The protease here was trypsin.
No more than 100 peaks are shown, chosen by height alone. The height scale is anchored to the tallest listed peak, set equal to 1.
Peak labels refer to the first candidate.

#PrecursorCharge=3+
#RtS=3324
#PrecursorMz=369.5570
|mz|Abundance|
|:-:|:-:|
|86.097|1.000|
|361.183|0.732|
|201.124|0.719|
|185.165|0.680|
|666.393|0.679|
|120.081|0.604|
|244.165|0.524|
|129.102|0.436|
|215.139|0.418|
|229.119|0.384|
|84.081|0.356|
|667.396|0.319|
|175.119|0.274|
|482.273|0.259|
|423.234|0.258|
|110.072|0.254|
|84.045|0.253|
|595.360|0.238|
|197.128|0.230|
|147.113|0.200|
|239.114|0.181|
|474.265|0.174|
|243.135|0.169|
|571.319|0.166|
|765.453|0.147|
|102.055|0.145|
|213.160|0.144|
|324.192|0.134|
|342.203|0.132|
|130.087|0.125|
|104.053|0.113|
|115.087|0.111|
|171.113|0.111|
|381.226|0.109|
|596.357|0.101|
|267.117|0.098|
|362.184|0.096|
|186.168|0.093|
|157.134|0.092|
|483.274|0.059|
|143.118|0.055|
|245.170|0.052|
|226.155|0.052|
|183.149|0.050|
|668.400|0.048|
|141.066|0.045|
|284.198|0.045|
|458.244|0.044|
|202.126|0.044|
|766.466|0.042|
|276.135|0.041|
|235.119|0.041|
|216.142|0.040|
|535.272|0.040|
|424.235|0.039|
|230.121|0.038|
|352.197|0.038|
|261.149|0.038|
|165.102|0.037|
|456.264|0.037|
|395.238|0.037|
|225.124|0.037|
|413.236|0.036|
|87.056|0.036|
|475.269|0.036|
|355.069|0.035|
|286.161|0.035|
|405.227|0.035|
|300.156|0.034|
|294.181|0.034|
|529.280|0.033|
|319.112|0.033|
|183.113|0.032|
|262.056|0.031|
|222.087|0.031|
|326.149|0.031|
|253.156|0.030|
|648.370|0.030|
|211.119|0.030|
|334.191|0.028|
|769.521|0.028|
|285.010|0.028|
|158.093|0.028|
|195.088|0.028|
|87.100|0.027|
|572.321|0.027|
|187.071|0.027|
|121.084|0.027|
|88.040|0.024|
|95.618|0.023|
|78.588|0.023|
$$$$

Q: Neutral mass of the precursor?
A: It is 1105.649 Da, since (m/z − 1.00728) × 3 gives that value.

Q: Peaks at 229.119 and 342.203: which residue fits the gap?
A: The two peaks differ by 113.084; this matches leucine or isoleucine (L/I), residue mass 113.084.

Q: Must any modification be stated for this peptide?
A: No reportable modification.

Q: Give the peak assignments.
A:
- y1 +K, 147.113
- y2 +P, 244.165
- y3 +H, 381.226
- y4 +T, 482.273
- y5 +I, 595.360
- y6 +A, 666.393
- b2 +VE, 229.119
- b3 +L, 342.203
- y1-H2O, 129.102
- y1-NH3, 130.087
- y2-H2O, 226.155
- b3-H2O, 324.192
- a2, 201.124
- int(VA-CO), 143.118
- int(VA), 171.113
- int(LV-CO), 185.165
- int(IT-H2O), 197.128
- int(TH-CO), 211.119
- int(LV), 213.160
- int(IT), 215.139
- int(EL-H2O), 225.124
- int(HP), 235.119
- int(TH), 239.114
- int(EL), 243.135
- int(LVA), 284.198
- int(ITH), 352.197
- int(AITH), 423.234
- imm E-H2O, 84.045
- imm K-NH3, 84.081
- imm L/I, 86.097
- imm E, 102.055
- imm H, 110.072
- imm L/I isotope, 87.100
- int(LV-CO) isotope, 186.168
- a2 isotope, 202.126
- int(IT) isotope, 216.142
- b2 isotope, 230.121
- y2 isotope, 245.170
- int(AITH) isotope, 424.235
- y4 isotope, 483.274
- y6 isotope, 667.396
- y6 2nd isotope, 668.400

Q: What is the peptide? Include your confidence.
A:
* VELVAITHPK: 0.99
Apparently also in the isolation window: MKFQPLGER/3 at m/z 369.20, with y1 175.119, y3 361.183, y4 474.265, b4 535.272, y5 571.319